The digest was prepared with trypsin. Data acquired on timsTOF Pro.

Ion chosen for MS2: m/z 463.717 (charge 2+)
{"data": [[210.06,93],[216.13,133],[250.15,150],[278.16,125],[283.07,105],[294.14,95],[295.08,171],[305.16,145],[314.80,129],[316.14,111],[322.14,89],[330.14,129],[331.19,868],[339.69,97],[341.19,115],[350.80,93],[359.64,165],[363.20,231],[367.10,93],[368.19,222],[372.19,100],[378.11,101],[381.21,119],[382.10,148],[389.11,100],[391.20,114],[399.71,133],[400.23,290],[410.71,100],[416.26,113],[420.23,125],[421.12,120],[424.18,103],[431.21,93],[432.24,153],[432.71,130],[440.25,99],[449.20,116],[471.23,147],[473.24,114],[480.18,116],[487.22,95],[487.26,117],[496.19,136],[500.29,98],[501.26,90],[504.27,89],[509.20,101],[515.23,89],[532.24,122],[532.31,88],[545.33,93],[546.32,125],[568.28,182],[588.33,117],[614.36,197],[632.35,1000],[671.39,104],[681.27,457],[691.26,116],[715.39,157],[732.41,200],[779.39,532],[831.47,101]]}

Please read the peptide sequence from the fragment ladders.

The 2+ precursor ion, m/z 463.717, has neutral mass 925.419 Da.

The y series goes from the C-terminus, and its starting value is water plus a proton (19.018):
y? 331.19: +312.17 = an unassigned stretch
y? 432.24: +101.05 = T
y? 545.33: +113.09 = L/I
y? 632.35: +87.02 = S
y? 779.39: +147.04 = M(+15.99)
Subtract the last y ion from the whole peptide (MH+): 147.04 = M(+15.99)

The b ions, taken from the N-terminus, build up from a proton (1.007):
b2 295.08: +294.07 = tentatively M(+15.99) + M(+15.99)
b3 382.10: +87.02 = S

Partial sequence: M[+15.9949]M[+15.9949]SLT[312.17 Da]. Read L as L or I.

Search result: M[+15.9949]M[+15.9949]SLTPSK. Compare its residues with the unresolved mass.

PSK weighs 312.180, for the gap of 312.17.
Whole peptide: calculated 925.425 Da, measured 925.419.

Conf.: 99%
What each peak is:
216.13 → y2-H2O+
295.08 → b2+
331.19 → y3+
382.10 → b3+
432.24 → y4+
532.24 → b5-CH4SO+
545.33 → y5+
614.36 → y6-H2O+
632.35 → y6+
715.39 → y7-CH4SO+
779.39 → y7+